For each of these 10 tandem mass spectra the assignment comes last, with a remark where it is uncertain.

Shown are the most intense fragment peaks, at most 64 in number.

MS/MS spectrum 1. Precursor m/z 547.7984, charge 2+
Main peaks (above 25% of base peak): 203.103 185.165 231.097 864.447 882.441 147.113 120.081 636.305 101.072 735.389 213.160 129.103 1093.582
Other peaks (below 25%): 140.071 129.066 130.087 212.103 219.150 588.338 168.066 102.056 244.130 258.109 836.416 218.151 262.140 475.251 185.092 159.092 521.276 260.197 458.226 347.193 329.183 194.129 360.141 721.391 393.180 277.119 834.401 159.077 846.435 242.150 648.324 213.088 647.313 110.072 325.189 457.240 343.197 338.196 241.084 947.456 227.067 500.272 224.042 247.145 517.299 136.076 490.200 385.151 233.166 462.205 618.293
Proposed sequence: IVFVN(deam)KMDK (confidence 0.99)
Theoretical neutral mass: 1093.5842 Da
Ion assignments: {"a2": 185.165, "y7": 882.441, "y1": 147.113, "imm. F": 120.081, "y5": 636.305, "b2": 213.160, "y1-H2O": 129.103, "y1-NH3": 130.087, "y2-H2O": 244.130, "y2": 262.140, "y4": 521.276, "y3": 393.180, "b6-NH3++": 343.197, "internal N(deam)KMD": 490.200, "y5-H2O": 618.293}

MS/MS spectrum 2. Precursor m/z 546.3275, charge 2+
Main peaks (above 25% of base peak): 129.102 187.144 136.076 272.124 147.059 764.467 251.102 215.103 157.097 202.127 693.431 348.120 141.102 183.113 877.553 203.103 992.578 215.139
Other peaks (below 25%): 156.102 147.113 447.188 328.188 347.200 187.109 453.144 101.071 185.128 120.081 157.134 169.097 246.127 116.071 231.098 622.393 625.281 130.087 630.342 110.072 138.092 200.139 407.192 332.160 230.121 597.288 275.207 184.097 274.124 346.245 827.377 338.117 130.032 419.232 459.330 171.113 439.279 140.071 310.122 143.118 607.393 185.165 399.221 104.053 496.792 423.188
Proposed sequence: VDLAAYIAKK (confidence 0.99)
Theoretical neutral mass: 1090.6386 Da
Ion assignments: {"y1-H2O": 129.102, "imm. Y": 136.076, "y7": 764.467, "b2": 215.103, "y6": 693.431, "y8": 877.553, "y9": 992.578, "y1": 147.113, "b3": 328.188, "a2": 187.109, "y5": 622.393, "y1-NH3": 130.087, "y2": 275.207, "y3": 346.245, "internal LAAY": 419.232, "y4": 459.330, "y8++": 439.279, "b4": 399.221, "y9++": 496.792}

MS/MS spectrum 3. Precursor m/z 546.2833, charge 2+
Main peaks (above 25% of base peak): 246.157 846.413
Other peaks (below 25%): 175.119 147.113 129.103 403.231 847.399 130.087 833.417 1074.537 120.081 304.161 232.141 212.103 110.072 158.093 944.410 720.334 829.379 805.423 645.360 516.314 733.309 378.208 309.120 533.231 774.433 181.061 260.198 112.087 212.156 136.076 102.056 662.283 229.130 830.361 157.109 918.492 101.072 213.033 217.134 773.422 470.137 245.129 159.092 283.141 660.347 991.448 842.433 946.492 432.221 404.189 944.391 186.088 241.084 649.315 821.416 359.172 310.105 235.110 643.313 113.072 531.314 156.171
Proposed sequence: RNFIEAN(deam)AR (confidence 0.99)
Theoretical neutral mass: 1090.5520 Da
Ion assignments: {"y2": 246.157, "b7": 846.413, "y1": 175.119, "imm. F": 120.081, "y1-NH3": 158.093, "b7-NH3": 829.379, "imm. R-NH3": 112.087, "imm. E": 102.056, "y2-NH3": 229.130, "y1-H2O": 157.109, "b5": 660.347, "y4": 432.221, "y7": 821.416}

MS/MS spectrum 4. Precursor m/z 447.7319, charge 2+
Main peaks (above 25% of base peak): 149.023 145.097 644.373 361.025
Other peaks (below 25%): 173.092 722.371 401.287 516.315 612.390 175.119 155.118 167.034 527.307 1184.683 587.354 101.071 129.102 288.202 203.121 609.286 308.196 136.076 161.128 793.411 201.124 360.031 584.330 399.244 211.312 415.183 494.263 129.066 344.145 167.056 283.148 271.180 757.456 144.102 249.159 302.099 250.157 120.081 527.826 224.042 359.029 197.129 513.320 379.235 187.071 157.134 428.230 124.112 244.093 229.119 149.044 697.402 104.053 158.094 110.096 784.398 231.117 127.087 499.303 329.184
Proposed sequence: none found

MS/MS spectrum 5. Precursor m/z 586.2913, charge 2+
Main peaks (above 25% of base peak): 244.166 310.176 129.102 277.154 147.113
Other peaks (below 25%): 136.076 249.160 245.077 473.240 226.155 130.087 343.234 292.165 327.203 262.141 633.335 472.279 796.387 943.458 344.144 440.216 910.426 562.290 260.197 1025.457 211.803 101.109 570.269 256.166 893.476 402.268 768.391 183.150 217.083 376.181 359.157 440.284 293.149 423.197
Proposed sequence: RVE(me)YAYNDK (confidence 0.45) or R(me)VEYAYNDK (confidence 0.40)
The doubt is over which residue is modified.
Ion assignments (top candidate): {"y1-H2O": 129.102, "y1": 147.113, "imm. Y": 136.076, "y1-NH3": 130.087, "y2": 262.141, "b5": 633.335, "b6": 796.387, "b7": 910.426, "b4": 562.290, "b8": 1025.457, "y3": 376.181, "y3-NH3": 359.157}

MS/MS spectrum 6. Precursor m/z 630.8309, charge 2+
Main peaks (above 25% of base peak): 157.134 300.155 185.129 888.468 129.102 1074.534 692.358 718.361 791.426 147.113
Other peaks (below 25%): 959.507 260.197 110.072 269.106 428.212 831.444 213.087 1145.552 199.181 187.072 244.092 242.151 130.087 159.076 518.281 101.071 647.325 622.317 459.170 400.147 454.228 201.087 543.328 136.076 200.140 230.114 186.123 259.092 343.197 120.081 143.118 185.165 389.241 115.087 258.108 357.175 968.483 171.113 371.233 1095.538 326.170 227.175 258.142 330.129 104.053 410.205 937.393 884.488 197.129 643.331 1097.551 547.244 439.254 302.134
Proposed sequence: LADAGLAEEELK at M+2 (confidence 0.99)
Theoretical neutral mass: 1257.6452 Da
Ion assignments: {"a2": 157.134, "b3": 300.155, "b2": 185.129, "y8": 888.468, "y1-H2O": 129.102, "y10": 1074.534, "y6": 718.361, "y1": 147.113, "y9": 959.507, "y2": 260.197, "b5": 428.212, "y7": 831.444, "internal AD": 187.072, "internal DAG": 244.092, "internal AGL": 242.151, "y1-NH3": 130.087, "internal AD-CO": 159.076, "y4": 518.281, "y5": 647.325, "internal AEEE": 459.170, "internal AE": 201.087, "internal EE": 259.092, "internal GL-CO": 143.118, "y3": 389.241, "internal ADA": 258.108, "internal DAGL": 357.175, "internal GL": 171.113, "y3-H2O": 371.233, "internal AEE": 330.129, "b5-H2O": 410.205}

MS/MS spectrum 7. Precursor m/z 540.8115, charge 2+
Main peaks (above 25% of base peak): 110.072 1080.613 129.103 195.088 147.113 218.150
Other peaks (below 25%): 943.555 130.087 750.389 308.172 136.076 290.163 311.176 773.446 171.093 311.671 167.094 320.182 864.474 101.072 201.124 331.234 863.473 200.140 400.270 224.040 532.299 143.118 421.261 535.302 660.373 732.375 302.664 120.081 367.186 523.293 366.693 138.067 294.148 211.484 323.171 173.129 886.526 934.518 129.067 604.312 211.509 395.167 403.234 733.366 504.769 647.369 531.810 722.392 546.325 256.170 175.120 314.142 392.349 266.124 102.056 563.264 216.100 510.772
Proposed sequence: HGILNSQLAK (confidence 0.75) or another sequence or form (confidence 0.25)
Ion assignments: {"imm. H": 110.072, "precursor": 1080.613, "y1-H2O": 129.103, "b2": 195.088, "y1": 147.113, "y2": 218.150, "y9": 943.555, "y1-NH3": 130.087, "b7": 750.389, "b3": 308.172, "b3-H2O": 290.163, "y7": 773.446, "b6++": 311.671, "a2": 167.094, "imm. Q": 101.072, "y2-NH3": 201.124, "y3": 331.234, "b8": 863.473, "y2-H2O": 200.140, "precursor-NH3++": 532.299, "b4": 421.261, "b5": 535.302, "y6": 660.373, "b7-H2O": 732.375, "b6-H2O++": 302.664, "b7-NH3++": 367.186, "b7-H2O++": 366.693, "y8": 886.526, "b9": 934.518, "b6-H2O": 604.312, "b7-NH3": 733.366, "precursor-H2O++": 531.810, "a7": 722.392, "y5": 546.325, "internal SQ": 216.100}

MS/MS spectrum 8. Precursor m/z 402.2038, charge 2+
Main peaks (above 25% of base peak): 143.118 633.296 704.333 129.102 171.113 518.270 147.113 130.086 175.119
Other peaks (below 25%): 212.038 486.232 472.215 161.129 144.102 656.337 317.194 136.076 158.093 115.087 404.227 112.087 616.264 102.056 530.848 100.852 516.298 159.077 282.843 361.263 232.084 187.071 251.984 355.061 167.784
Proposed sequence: no confident match

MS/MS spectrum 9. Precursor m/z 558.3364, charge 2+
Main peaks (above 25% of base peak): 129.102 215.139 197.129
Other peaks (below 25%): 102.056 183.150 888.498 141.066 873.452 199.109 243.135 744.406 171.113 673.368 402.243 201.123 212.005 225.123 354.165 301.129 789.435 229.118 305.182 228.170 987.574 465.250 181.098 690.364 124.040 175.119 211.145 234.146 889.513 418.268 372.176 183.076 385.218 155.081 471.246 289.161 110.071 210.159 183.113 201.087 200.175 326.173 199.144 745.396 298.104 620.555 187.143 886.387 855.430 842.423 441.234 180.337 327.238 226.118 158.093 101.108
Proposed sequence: KVVVE(me)EIASK (confidence 0.20) or KVVVEE(me)IASK (confidence 0.20) or another sequence or form (confidence 0.60)
The doubt is over which residue is modified.
Ion assignments (top candidate): {"y1-H2O": 129.102, "imm. E": 102.056, "y8": 888.498, "y7": 789.435, "y3": 305.182, "b2": 228.170, "y9": 987.574, "y6": 690.364, "b2-NH3": 211.145, "y2": 234.146, "y4": 418.268, "b2-H2O": 210.159, "a2": 200.175, "b3": 327.238, "a1": 101.108}

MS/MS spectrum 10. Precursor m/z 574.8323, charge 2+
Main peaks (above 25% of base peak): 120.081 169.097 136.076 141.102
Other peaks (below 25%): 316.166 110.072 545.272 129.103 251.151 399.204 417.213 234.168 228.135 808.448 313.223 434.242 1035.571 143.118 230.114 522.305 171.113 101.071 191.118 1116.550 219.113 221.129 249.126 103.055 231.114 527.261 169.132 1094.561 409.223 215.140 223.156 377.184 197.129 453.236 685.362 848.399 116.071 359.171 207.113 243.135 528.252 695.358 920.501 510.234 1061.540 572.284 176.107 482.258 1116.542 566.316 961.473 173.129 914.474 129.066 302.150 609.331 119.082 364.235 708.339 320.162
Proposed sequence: LGGIIEIYE(me)K (confidence 0.70) or another sequence or form (confidence 0.30)
Ion assignments: {"imm. Y": 136.076, "y1-H2O": 129.103, "b3": 228.135, "y6": 808.448, "y9": 1035.571, "a2": 143.118, "b2": 171.113, "y3": 453.236, "y5": 695.358, "y4": 566.316}

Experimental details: Sample from Bacillus subtilis subsp. subtilis str. 168. The enzyme used for digestion was trypsin. Acquired on Q Exactive.